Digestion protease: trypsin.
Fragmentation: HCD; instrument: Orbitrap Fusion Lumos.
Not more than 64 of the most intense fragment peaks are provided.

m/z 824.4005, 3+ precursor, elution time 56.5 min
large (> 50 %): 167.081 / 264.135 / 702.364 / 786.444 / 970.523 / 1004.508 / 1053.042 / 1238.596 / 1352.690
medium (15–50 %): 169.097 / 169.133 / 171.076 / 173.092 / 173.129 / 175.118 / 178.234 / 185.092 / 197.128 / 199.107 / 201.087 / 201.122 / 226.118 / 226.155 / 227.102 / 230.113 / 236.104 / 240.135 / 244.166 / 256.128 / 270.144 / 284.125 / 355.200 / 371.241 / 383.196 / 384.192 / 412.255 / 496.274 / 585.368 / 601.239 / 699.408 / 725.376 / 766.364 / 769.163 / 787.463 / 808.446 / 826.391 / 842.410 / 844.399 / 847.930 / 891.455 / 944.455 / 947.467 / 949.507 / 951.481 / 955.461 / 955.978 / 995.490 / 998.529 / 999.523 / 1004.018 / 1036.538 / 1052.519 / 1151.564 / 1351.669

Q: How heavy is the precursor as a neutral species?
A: Neutral mass = 3 × (m/z − 1.00728) = 2470.180 Da.

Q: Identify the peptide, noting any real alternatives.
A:
- SLS(+79.97)PPQSQSKLSDSYSNTLPVR (prob. 95%)

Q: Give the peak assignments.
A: y1 (175.12), y3 (371.24), y5 (585.37), y6 (699.41), y7 (786.44), y8 (949.51), y9 (1036.54), y10 (1151.56), y11 (1238.60), y12 (1351.67), y15++ (847.93), y16++ (891.46), b2 (201.12), y18-NH3++ (995.49), b3-H3PO4 (270.14), a2 (173.13)

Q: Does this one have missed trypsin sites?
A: Yes, 1: after K10.